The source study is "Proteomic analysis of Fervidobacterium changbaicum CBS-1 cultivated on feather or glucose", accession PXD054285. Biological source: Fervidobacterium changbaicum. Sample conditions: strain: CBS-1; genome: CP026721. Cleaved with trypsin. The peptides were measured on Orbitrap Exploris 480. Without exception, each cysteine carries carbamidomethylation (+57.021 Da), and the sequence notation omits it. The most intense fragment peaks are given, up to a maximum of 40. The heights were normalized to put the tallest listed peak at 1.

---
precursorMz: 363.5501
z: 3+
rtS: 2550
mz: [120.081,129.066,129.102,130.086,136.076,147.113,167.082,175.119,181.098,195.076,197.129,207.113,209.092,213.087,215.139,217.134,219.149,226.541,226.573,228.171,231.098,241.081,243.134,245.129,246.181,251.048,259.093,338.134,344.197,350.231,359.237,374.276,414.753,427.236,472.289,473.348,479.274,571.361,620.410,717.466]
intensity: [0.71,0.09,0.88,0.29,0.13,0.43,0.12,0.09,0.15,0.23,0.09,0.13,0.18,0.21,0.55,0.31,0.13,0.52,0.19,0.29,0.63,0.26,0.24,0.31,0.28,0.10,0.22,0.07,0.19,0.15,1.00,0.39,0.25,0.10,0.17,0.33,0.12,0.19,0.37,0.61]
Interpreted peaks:
147.113	y1 +K
246.181	y2 +V
374.276	y3 +K
473.348	y4 +V
620.410	y5 +F
717.466	y6 +P
359.237	y6^2
243.134	b2 +LE
129.102	y1-18
130.086	y1-17
228.171	y2-18
414.753	y7-18^2
479.274	y8-18^2
215.139	a2
217.134	int(PF-28)
231.098	int(EE-28)
241.081	int(EE-18)
245.129	int(PF)
259.093	int(EE)
344.197	int(PFV)
472.289	int(PFVK)
571.361	int(PFVKV)
120.081	F immonium
Proposed sequence: LEEPFVKVK, probability 99%
Calculated mass: 1087.6277 Da
Explained intensity: 77%
Bond coverage: 7 of 8
Protein match: Neelaredoxin (CBS1_00150, A0ABX5QUM1)
Organism: Fervidobacterium changbaicum
Observed mass: 1087.628 Da
Residues whose order the peaks leave open: L1-E2